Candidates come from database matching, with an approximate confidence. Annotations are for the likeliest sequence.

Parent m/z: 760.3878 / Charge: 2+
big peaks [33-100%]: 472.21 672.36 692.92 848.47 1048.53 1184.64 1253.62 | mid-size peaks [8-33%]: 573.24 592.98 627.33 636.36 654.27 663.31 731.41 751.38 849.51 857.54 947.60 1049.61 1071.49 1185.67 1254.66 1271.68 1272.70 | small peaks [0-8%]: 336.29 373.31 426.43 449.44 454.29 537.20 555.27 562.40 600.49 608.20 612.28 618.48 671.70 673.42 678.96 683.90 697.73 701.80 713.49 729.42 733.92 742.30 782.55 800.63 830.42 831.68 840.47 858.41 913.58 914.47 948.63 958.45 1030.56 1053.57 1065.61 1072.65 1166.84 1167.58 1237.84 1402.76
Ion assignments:
* 336.29 = y3 +SMV
* 562.40 = y5 +LL
* 663.31 = y6 +T
* 848.47 = y8 +GQ
* 947.60 = y9 +V
* 1048.53 = y10 +T
* 472.21 = b5
* 573.24 = b6 +T
* 672.36 = b7 +V
* 729.42 = b8 +G
* 857.54 = b9 +Q
* 958.45 = b10 +T
* 1071.49 = b11 +L
* 1184.64 = b12 +L
* 1271.68 = b13 +S
* 1402.76 = b14 +M
* 830.42 = y8-18
* 1030.56 = y10-18
* 454.29 = b5-18
* 555.27 = b6-18
* 654.27 = b7-18
* 840.47 = b9-17
* 1053.57 = b11-18
* 1167.58 = b12-17
* 1253.62 = b13-18
* 751.38 = prec-18^2
* 673.42 = b7 13C
* 849.51 = y8 13C
* 858.41 = b9 13C
* 948.63 = y9 13C
* 1049.61 = y10 13C
* 1072.65 = b11 13C
* 1185.67 = b12 13C
* 1272.70 = b13 13C
Proposed sequence: EGDAVTVGQTLLSMV
Estimated probability: 0.99
Elemental formula: C64H110N16O24S
Calculated monoisotopic mass: 1518.7600 Da
Error: +0.7 ppm
Share of listed intensity explained: 72%
Measured neutral mass: 1518.761 Da

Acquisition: Species listed for the study: Bathymodiolus thermophilus and Bathymodiolus azoricus. The sample: material: gill tissue. Digestion was done with trypsin. Low-resolution MS/MS; allow 0.5 m/z on fragment masses.